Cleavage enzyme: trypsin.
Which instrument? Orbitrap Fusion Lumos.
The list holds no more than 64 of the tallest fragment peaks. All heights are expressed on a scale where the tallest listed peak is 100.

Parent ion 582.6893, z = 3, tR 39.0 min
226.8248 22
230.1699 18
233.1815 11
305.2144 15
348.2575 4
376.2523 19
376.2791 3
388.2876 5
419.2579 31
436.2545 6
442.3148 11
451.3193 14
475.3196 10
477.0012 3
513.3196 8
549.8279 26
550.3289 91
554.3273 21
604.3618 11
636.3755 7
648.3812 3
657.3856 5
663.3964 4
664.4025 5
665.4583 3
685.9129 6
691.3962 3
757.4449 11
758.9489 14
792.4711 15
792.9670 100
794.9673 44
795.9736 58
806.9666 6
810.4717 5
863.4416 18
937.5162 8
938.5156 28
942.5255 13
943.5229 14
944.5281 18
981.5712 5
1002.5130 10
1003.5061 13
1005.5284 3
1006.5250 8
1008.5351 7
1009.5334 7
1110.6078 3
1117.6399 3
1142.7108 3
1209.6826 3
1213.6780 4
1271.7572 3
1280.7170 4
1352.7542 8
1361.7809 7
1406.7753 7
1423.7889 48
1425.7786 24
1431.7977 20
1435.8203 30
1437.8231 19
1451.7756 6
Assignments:
451.32: y1 +K(+304.21)
442.31: y2^2 +K(+304.21)
1142.71: y5 +SGD
1271.76: y6 +E
636.38: y6^2
685.91: y7^2 +V
376.25: b1 +(+304.21)-A
475.32: b2 +V
604.36: b3 +E
691.40: b4 +S
863.44: b6 +GD
648.38: b7^2 +K(+304.21)
348.26: a1
663.40: a4
305.21: intact tag
Proposed peptide: (+304.21)-AVESGDK(+304.21)K(+304.21)
Posterior probability: 80%
Observed mass: 1745.046 Da